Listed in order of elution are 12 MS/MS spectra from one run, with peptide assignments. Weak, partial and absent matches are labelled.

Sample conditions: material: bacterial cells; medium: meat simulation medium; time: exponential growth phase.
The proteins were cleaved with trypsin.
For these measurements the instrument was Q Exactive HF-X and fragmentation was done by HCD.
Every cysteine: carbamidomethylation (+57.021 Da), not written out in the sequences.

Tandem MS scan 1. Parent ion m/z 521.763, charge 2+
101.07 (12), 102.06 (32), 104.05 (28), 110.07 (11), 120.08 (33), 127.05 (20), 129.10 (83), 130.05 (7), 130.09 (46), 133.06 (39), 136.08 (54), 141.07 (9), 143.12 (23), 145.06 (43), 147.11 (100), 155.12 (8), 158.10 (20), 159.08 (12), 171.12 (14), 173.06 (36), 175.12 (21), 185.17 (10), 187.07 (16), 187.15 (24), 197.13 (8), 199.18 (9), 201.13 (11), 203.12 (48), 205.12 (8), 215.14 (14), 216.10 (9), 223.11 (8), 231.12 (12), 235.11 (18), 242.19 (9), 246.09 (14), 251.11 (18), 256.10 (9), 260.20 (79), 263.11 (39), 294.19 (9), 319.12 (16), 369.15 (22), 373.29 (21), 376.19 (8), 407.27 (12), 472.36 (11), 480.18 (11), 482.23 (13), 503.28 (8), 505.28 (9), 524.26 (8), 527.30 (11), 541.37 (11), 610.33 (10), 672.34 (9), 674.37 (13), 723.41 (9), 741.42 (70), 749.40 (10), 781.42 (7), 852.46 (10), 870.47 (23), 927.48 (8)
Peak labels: 102.06 imm. E, 129.10 y1-H2O, 130.09 y1-NH3, 145.06 a2, 147.11 y1, 173.06 b2, 242.19 y2-H2O, 260.20 y2, 369.15 N[-17.0265]GDV internal, 373.29 y3, 472.36 y4, 723.41 y7-H2O, 741.42 y7, 852.46 y8-H2O, 870.47 y8, 927.48 y9
Ranking:
* DGEN[-17.0265]GDVILK	leaning, 70%

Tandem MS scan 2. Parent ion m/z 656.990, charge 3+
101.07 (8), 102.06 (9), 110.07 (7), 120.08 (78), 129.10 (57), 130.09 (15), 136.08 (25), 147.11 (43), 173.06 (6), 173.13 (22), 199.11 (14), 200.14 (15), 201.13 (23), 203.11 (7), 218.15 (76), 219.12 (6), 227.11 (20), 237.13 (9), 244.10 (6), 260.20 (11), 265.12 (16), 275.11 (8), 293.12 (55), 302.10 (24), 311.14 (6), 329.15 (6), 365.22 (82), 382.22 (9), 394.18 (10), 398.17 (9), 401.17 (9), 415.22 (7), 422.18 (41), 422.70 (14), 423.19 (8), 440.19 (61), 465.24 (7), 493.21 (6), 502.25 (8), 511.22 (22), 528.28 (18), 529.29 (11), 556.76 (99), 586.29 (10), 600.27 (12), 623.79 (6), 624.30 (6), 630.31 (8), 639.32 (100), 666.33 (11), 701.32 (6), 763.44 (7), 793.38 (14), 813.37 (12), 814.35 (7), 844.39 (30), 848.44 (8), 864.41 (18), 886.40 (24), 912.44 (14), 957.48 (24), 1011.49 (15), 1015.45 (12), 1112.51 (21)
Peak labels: 101.07 imm. Q, 102.06 imm. E, 110.07 imm. H, 120.08 imm. F, 129.10 y1-H2O, 130.09 y1-NH3, 136.08 imm. Y, 147.11 y1, 415.22 y3, 422.70 b7^2, 502.25 y4, 630.31 y5, 793.38 y6, 844.39 b7, 864.41 y7, 957.48 b8, 1011.49 y8
Ranking:
* VSREEQDLFAYQSHMK isolated at M+1	confident, 99%
Matched intensity: 28%
Bonds covered: 8 of 15
Protein match: acetyl-CoA C-acetyltransferase (RAK27_11095, A0AAW9K0D9)
Order taken from the database: V1-D7, H14-M15

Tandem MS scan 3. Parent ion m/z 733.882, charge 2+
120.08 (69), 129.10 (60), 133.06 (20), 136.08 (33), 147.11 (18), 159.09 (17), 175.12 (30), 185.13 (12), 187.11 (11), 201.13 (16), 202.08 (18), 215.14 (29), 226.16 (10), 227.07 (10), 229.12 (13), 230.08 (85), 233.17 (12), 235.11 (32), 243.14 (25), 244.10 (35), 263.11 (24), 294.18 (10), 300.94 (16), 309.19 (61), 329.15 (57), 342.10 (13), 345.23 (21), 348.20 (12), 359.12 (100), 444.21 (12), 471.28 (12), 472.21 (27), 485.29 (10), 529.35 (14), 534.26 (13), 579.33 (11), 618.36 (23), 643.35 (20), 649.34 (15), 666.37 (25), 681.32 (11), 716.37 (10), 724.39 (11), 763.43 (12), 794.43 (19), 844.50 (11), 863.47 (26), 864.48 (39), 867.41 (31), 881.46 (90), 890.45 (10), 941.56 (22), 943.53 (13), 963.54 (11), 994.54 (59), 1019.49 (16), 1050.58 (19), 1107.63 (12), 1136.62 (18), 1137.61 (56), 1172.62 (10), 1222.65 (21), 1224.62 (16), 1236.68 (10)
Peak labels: 136.08 imm. Y, 175.12 y1, 227.07 b2-NH3, 244.10 b2, 342.10 b3-NH3, 345.23 y3, 359.12 b3, 444.21 a4, 472.21 b4, 579.33 y5, 649.34 y6-NH3, 666.37 y6, 794.43 y7, 881.46 y8, 994.54 y9, 1107.63 y10, 1222.65 y11
Ranking:
* DQDLLSQSAYGIR isolated at M+1	confident, 99%
Matched intensity: 33%
Bonds covered: 9 of 12
Protein match: Glycosyl hydrolase family 28-related protein (RAK27_01570, A0AAW9JP36)
Order taken from the database: D1-Q2, A9-Y10, G11-I12

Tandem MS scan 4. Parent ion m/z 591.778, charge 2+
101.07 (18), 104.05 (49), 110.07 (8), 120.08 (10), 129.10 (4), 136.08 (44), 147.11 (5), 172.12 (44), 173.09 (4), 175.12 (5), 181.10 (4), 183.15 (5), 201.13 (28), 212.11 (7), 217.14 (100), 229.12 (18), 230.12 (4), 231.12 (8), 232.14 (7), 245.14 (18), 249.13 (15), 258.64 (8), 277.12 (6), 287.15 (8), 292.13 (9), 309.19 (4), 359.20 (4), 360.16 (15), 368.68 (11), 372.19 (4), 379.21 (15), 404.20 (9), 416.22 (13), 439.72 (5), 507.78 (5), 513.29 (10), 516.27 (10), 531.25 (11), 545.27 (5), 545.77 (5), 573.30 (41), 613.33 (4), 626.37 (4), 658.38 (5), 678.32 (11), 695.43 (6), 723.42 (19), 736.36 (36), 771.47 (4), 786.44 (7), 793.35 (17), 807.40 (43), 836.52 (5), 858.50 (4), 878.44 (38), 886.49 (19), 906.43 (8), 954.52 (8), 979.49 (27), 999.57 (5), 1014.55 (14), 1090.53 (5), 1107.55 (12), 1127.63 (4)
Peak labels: 120.08 imm. F, 129.10 y1-H2O, 147.11 y1, 249.13 a2, 277.12 b2, 359.20 y3, 372.19 b3-H2O, 416.22 y4, 531.25 y5, 678.32 y6, 793.35 y7, 906.43 y8
Ranking:
* EFIDFN[+0.9840]GPDK	fairly confident, 90%
Matched intensity: 12%
Bonds covered: 7 of 9
Protein match: DUF1269 domain-containing protein (RAK27_15400, A0AAW9K2E5)
Order taken from the database: E1-F2, P8-D9

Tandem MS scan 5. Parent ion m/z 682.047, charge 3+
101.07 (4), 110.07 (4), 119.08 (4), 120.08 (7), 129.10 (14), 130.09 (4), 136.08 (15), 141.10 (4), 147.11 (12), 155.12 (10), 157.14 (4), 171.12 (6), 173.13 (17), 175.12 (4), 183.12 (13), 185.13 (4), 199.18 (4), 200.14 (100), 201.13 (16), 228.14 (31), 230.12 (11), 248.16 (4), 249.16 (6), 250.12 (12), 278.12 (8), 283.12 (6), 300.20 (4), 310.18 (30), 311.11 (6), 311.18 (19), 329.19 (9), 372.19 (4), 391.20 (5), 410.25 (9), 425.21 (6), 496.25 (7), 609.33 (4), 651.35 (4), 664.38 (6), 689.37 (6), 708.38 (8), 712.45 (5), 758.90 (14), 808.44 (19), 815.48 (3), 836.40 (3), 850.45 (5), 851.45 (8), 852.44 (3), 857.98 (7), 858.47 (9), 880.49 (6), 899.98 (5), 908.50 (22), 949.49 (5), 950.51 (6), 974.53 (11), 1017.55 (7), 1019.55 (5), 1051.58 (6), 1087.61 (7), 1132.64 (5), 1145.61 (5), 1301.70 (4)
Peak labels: 101.07 imm. Q, 110.07 imm. H, 129.10 y1-H2O, 130.09 y1-NH3, 136.08 imm. Y, 147.11 y1, 157.14 LA-CO internal, 173.13 TV-CO internal, 183.12 TV-H2O internal, 185.13 LA internal, 200.14 a2, 201.13 TV internal, 228.14 b2, 300.20 TVV internal, 310.18 y2, 311.18 b3-H2O, 329.19 b3, 372.19 VTNG internal, 410.25 b4-H2O, 425.21 y3, 496.25 y4, 609.33 y5, 651.35 y12^2, 708.38 y13^2, 758.90 y14^2, 808.44 y15^2, 857.98 y16^2, 858.47 b17-H2O^2, 880.49 y8, 899.98 y17-NH3^2, 908.50 y17^2, 1017.55 y9, 1145.61 y10, 1301.70 y12
Ranking:
* NITVVTNGVQHASLLADYK isolated at M+1	confident, 99%
Matched intensity: 71%
Bonds covered: 14 of 18
Protein match: DeoR/GlpR family DNA-binding transcription regulator (RAK27_05925, A0AAW9JUA1)
Order taken from the database: N1-I2, G8-V9, A12-L14

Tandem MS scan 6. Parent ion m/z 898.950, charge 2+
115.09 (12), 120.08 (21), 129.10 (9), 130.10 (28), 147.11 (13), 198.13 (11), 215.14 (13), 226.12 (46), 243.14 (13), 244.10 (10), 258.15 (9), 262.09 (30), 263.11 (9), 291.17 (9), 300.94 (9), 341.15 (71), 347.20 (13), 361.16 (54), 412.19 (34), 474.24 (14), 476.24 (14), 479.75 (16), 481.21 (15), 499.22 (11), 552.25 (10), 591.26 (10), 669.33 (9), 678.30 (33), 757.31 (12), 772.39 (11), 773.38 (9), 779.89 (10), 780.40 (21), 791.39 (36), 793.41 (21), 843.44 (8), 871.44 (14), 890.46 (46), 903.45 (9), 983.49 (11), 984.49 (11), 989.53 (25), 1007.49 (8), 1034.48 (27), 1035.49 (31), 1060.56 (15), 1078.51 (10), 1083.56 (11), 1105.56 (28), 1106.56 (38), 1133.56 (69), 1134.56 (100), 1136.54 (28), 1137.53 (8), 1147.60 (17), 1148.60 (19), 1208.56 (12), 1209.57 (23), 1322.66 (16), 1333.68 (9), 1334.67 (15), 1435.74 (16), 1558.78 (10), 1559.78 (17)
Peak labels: 129.10 y1-H2O, 147.11 y1, 262.09 b2, 291.17 y3, 361.16 b3, 474.24 b4, 1208.56 y11, 1209.57 y11 13C
Ranking:
* M[+15.9949]NVLLMEEQTDALSGK isolated at M+2	tentative, 40%
* M[+15.9949]NVLLMEEQ[+0.9840]TDALSGK isolated at M+1	doubtful, 5%
The 1 Da shift has two readings: isotope or deamidation.

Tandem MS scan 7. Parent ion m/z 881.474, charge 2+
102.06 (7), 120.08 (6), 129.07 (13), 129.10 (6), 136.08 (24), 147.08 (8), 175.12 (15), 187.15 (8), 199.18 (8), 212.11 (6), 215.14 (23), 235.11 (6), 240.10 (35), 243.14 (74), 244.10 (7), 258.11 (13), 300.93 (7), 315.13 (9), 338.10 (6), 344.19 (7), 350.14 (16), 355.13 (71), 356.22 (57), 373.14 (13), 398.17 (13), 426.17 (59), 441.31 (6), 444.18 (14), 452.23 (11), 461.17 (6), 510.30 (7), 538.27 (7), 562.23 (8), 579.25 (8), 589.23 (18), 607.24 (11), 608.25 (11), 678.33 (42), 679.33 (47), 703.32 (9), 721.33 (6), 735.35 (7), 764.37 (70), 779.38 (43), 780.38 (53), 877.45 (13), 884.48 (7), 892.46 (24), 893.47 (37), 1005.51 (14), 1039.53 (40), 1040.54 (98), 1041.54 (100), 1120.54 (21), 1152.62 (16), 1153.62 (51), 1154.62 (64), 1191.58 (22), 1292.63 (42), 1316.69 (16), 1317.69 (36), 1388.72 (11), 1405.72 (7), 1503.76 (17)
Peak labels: 102.06 imm. E, 136.08 imm. Y, 175.12 y1, 215.14 a2, 243.14 b2, 315.13 ADQ internal, 356.22 b3, 538.27 y4, 764.37 y6, 877.45 y7, 884.48 b8, 1005.51 y8, 1120.54 y9, 1191.58 y10, 1292.63 y11, 1405.72 y12
Ranking:
* IELITADQIPEAYER isolated at M+1	confident, 99%
Matched intensity: 27%
Bonds covered: 10 of 14
Protein match: NAD(P)-dependent alcohol dehydrogenase (RAK27_17310, A0AAW9KB76)
Order taken from the database: I1-E2, P10-E11, A12-E14

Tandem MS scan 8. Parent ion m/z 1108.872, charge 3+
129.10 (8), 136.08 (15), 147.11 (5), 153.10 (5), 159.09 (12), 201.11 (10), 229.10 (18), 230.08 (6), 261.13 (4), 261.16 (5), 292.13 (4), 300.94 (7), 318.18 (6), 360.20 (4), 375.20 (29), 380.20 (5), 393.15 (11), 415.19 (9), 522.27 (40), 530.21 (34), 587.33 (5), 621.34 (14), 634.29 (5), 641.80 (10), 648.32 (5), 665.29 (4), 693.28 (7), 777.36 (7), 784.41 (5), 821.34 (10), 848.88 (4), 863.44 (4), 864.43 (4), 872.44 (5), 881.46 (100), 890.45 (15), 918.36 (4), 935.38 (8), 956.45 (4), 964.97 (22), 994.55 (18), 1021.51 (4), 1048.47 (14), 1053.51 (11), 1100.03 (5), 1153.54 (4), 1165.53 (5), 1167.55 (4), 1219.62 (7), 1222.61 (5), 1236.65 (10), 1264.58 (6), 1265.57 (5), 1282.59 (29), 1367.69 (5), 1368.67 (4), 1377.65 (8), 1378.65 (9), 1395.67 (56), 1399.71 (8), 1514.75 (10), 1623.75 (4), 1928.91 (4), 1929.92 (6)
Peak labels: 129.10 y1-H2O, 136.08 imm. Y, 147.11 y1, 159.09 imm. W, 201.11 PM-CO internal, 229.10 PM internal, 230.08 ND internal, 261.13 PY internal, 261.16 y2, 292.13 YQ internal, 318.18 y3, 360.20 PYV internal, 375.20 y4, 380.20 b3, 393.15 YND internal, 415.19 PMW internal, 522.27 y5, 530.21 PMWD internal, 621.34 y6, 641.80 b11^2, 648.32 b6, 693.28 PMWDY internal, 777.36 b7, 784.41 y7, 821.34 PMWDYQ internal, 864.43 y8-NH3, 872.44 b8-H2O, 881.46 y8, 890.45 b8, 956.45 y16-NH3^2, 964.97 y16^2, 994.55 y9, 1021.51 y17^2, 1053.51 b9, 1165.53 b19^2, 1167.55 b10, 1219.62 y11-NH3, 1236.65 y11, 1264.58 b11-H2O, 1265.57 b11-NH3, 1282.59 b11, 1377.65 b12-H2O, 1378.65 b12-NH3, 1395.67 b12, 1399.71 y12, 1514.75 y13, 1623.75 b14, 1928.91 y16, 1929.92 y16 13C
Ranking:
* EIHGPNELYNDIPMWDYQNLPYVFGGNK isolated at M+1	confident, 99%
Matched intensity: 89%
Bonds covered: 21 of 27
Protein match: Alpha-keto-acid decarboxylase (RAK27_02495, A0AAW9JPW6)
Order taken from the database: E1-H3, G4-N6, P13-M14, Q18-N19

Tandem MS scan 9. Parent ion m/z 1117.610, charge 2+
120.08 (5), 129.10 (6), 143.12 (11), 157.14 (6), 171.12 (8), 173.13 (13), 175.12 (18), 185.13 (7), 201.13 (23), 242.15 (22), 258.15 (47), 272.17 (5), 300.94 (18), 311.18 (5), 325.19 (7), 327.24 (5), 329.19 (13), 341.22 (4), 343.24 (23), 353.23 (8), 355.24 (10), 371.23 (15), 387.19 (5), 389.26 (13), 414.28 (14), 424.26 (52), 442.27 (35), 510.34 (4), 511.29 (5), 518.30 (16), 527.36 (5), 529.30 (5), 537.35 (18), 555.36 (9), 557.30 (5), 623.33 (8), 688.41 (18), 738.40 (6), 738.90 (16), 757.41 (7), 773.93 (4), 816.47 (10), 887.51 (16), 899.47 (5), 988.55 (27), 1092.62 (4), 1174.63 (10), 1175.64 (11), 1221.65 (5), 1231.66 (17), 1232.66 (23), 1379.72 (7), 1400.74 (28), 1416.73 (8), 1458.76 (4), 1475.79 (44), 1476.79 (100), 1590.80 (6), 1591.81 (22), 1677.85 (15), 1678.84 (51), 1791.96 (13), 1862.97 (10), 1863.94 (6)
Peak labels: 120.08 imm. F, 143.12 GI-CO internal, 157.14 IA-CO internal, 171.12 GI internal, 173.13 a2, 175.12 y1, 185.13 IA internal, 201.13 b2, 242.15 GIA internal, 258.15 b3, 341.22 VGIA internal, 343.24 a4, 353.23 b4-H2O, 355.24 GIAI internal, 371.23 b4, 387.19 AISD internal, 389.26 y3, 414.28 a5, 424.26 b5-H2O, 442.27 b5, 518.30 y4, 527.36 a6, 537.35 b6-H2O, 555.36 b6, 688.41 y6, 738.40 y13^2, 738.90 y13^2 13C, 757.41 b8, 816.47 y7, 887.51 y8, 988.55 y9, 1174.63 y10, 1175.64 y10 13C, 1231.66 y11, 1232.66 y11 13C, 1416.73 b14, 1458.76 y13-NH3, 1475.79 y13, 1476.79 y13 13C, 1590.80 y14, 1591.81 y14 13C, 1677.85 y15, 1678.84 y15 13C
Ranking:
* TVGIAISDPFGWTAQGIETIR isolated at M+2	confident, 99%
Matched intensity: 83%
Bonds covered: 16 of 20
Protein match: Putative pre-16S rRNA nuclease (ruvX, A0AAW9K9L0)
Order taken from the database: T1-V2, P9-F10, G16-I17, T19-I20

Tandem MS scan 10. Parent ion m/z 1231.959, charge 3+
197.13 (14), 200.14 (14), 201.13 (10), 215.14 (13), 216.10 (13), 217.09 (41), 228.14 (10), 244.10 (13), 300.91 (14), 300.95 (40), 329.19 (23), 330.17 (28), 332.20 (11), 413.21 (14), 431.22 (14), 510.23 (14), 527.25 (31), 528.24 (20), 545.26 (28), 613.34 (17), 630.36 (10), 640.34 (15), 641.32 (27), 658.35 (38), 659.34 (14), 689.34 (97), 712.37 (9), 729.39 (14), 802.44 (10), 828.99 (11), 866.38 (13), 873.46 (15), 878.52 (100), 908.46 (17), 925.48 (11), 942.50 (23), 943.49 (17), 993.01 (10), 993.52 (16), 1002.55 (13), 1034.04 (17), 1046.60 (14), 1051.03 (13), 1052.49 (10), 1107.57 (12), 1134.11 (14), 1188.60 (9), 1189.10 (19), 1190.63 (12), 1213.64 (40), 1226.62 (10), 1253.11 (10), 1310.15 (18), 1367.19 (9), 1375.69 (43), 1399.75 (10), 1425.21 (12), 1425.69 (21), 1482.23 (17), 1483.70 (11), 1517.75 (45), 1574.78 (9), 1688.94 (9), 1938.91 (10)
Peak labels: 197.13 IT-H2O internal, 200.14 y2-H2O, 201.13 y2-NH3, 215.14 IT internal, 216.10 TN internal, 217.09 b2, 228.14 NI internal, 329.19 ITN internal, 330.17 b3, 332.20 y3, 413.21 b4-H2O, 431.22 b4, 527.25 b5-H2O, 528.24 b5-NH3, 545.26 b5, 630.36 a6, 640.34 b6-H2O, 641.32 b6-NH3, 658.35 b6, 689.34 y6, 712.37 y13-H2O^2, 729.39 b7, 873.46 y8, 908.46 y17^2, 925.48 b9-NH3, 942.50 b9, 993.52 y19^2, 1051.03 y20^2, 1107.57 y21^2, 1189.10 y22^2, 1213.64 y11, 1253.11 y23^2, 1310.15 y24^2, 1375.69 y25^2, 1425.21 y26^2, 1482.23 y27^2, 1517.75 y28^2, 1574.78 b14-NH3
Ranking:
* SEITNIANVMNQYIDGLN[+0.9840]TGTLDPDKAIPEMNAK isolated at M+2	fairly confident, 90%
Matched intensity: 65%
Bonds covered: 19 of 33
Protein match: ABC transporter substrate-binding protein (RAK27_07270, A0AAW9K511)
Order taken from the database: S1-E2, G16-L17, N18-D23, P24-K26, A27-I28, P29-M31, N32-K34

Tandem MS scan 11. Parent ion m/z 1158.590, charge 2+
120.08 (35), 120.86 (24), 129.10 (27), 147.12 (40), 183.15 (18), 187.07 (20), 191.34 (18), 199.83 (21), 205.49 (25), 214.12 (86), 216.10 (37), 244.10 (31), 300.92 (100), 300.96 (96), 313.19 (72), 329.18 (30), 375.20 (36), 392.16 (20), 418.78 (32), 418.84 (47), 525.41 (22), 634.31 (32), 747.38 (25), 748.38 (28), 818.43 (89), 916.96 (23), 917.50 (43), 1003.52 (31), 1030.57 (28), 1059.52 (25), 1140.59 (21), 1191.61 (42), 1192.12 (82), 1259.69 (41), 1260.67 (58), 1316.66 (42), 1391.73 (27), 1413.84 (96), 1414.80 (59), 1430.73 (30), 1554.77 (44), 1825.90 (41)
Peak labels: 214.12 b2, 313.19 b3, 375.20 y3, 634.31 y5, 747.38 y6, 748.38 y6 13C, 818.43 y7, 917.50 y8, 1030.57 y9, 1260.67 y11, 1391.73 y12, 1554.77 y13
Ranking:
* VNVLGM[+15.9949]MYMTQ[+0.9840]LVALQMAER isolated at M+1	leaning, 80%

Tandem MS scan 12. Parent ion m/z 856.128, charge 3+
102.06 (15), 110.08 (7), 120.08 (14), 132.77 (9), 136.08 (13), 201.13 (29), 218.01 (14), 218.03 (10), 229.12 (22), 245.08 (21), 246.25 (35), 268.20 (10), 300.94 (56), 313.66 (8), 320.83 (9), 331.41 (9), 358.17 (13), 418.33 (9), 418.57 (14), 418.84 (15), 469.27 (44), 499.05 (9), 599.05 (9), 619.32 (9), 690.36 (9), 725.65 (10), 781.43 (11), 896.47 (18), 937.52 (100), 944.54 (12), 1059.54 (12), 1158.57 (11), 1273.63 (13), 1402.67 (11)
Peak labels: 102.06 imm. E, 120.08 imm. F, 136.08 imm. Y, 201.13 y4-NH3^2, 229.12 ID internal, 245.08 DE internal, 358.17 DEL internal, 469.27 y9^2, 781.43 b6, 896.47 b7, 937.52 y9, 1059.54 b8, 1273.63 b10, 1402.67 b11
Ranking:
* YPIFFIDYVDELIPGEHVVATK isolated at M+1	fairly confident, 85%
Matched intensity: 55%
Bonds covered: 6 of 21
Protein match: 3-hydroxyacyl-[acyl-carrier-protein] dehydratase FabZ (fabZ, A0AAW9K3A8)
Order taken from the database: Y1-I6, V9-D10, P14-K22